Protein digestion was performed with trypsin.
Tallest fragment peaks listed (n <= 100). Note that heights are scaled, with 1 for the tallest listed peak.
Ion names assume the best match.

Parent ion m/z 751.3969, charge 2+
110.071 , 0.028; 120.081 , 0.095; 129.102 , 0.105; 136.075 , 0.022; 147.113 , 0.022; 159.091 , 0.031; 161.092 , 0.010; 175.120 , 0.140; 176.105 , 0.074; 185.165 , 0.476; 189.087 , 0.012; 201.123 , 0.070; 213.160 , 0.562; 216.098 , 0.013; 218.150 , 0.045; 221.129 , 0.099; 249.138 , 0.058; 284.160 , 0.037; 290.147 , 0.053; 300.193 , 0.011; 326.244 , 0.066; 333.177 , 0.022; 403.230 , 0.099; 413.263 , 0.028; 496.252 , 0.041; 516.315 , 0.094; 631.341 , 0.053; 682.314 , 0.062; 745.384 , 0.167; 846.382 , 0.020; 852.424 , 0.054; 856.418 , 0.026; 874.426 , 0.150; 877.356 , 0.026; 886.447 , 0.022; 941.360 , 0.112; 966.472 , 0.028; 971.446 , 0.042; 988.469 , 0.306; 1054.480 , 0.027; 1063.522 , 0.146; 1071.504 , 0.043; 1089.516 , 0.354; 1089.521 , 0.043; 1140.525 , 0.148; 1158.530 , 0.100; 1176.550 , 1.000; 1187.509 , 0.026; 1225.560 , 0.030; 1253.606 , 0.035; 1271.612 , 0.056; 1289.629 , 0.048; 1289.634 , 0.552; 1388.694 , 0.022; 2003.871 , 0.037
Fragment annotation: 161.092 ST-CO internal | 175.120 y1 | 185.165 a2 | 189.087 ST internal | 201.123 IS internal | 213.160 b2 | 216.098 TN internal | 290.147 y2 | 300.193 VIS internal | 326.244 b3 | 403.230 y3 | 516.315 y4 | 631.341 y5 | 745.384 y6 | 856.418 y7-H2O | 874.426 y7 | 971.446 y8-NH3 | 988.469 y8 | 1071.504 y9-H2O | 1089.516 y9 | 1158.530 y10-H2O | 1176.550 y10 | 1271.612 y11-H2O | 1289.634 y11 | 1388.694 y12
Candidates: {"LVISTNENDILDR": "99%"}
Chemical formula: C63H108N18O24
Monoisotopic mass: 1500.7784 Da
Bond coverage: 12 of 12
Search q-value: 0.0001
Measured neutral mass: 1500.779 Da
Order not shown by the fragments: none